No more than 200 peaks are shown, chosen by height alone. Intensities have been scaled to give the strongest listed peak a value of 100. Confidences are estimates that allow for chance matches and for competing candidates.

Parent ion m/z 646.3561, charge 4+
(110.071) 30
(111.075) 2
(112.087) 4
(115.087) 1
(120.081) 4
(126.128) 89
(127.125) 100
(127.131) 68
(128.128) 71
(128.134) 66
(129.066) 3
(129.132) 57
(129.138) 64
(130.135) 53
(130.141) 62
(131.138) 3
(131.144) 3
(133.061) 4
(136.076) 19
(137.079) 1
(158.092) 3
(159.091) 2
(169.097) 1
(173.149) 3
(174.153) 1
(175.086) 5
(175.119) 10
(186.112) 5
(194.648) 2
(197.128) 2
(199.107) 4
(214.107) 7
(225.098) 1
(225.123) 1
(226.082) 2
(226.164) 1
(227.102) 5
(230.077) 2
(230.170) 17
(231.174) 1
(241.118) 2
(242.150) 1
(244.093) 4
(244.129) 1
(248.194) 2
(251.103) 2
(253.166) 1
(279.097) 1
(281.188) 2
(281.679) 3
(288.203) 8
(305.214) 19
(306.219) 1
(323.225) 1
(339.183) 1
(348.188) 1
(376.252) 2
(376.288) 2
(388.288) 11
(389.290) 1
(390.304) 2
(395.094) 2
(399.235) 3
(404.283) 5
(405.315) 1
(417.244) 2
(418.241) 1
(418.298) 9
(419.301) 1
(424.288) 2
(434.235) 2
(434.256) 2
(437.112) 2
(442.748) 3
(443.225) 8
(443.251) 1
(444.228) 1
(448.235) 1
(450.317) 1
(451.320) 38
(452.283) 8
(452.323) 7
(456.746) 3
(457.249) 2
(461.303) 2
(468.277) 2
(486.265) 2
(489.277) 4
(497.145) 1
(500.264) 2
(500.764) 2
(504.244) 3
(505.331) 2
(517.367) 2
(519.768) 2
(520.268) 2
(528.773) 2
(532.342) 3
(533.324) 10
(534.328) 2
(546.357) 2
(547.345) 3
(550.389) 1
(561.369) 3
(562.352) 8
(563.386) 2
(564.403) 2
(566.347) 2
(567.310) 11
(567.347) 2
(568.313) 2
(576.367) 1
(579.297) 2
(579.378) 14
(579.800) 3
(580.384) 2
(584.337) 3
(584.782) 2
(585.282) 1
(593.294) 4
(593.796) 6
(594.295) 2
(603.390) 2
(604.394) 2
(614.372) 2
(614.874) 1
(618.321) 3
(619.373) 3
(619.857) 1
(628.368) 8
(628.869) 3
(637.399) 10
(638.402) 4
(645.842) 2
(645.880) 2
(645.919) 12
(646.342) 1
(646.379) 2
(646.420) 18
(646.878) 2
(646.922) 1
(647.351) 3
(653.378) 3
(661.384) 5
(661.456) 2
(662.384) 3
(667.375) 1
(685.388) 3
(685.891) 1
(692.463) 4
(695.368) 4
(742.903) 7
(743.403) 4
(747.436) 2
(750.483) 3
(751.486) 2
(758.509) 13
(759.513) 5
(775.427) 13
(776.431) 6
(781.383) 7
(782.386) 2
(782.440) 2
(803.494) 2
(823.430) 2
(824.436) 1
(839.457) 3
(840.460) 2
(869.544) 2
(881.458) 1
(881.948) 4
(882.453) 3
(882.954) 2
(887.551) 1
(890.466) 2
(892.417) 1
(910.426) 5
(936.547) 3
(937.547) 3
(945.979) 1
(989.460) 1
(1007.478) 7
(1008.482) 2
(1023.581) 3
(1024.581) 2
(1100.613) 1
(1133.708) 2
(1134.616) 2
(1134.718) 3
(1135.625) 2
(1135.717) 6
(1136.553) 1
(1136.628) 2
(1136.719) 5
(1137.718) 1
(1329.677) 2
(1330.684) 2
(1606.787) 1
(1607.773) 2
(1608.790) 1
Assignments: 451.32 y1, 226.16 y1 2+, 579.38 y2, 692.46 y3, 468.28 y5 2+, 452.28 b1, 567.31 b2, 695.37 b3, 823.43 b4, 628.37 b5 2+, 685.39 b6 2+, 742.90 b7 2+, 881.95 b9 2+, 945.98 b10 2+, 561.37 y2-H2O, 562.35 y2-NH3, 281.68 y2-NH3 2+, 803.49 y4-NH3, 619.86 b5-NH3 2+, 424.29 a1, 667.38 a3, 662.38 int. K(+304.21)ND, 120.08 immonium F, 136.08 immonium Y, 305.21 whole tag, 126.13 reporter ion, 127.13 reporter ion, 127.13 reporter ion, 128.13 reporter ion, 128.13 reporter ion, 129.13 reporter ion, 129.14 reporter ion, 130.14 reporter ion, 130.14 reporter ion, 131.14 reporter ion, 131.14 reporter ion, 137.08 immonium Y 13C, 306.22 whole tag 13C, 452.32 y1 13C, 568.31 b2 13C, 580.38 y2 13C, 628.87 b5 2+ 13C, 685.89 b6 2+ 13C, 743.40 b7 2+ 13C, 824.44 b4 13C, 882.45 b9 2+ 13C, 882.95 b9 2+ 13C2
Possible identities:
#1 (+304.21)-FDQQK(+304.21)NDYDQLQK(+304.21) (prob. 99%)
Modifications: a TMTpro tag on the N-terminus, a TMTpro tag on K5 and a TMTpro tag on K13
Calculated mass: 2581.3958 Da
Intensity explained: 62%
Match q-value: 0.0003
Source protein: Desmoplakin (DSP, P15924)
Organism: Homo sapiens
Order not shown by the fragments: none

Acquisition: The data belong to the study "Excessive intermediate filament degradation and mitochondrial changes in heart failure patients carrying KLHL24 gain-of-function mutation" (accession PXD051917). Species of origin: Homo sapiens. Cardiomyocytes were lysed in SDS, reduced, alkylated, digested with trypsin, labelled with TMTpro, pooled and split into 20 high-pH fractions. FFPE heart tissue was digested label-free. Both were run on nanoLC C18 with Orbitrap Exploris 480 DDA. Digestion protease: trypsin. Mass spectrometer: Orbitrap Exploris 480. Fragmentation method: HCD.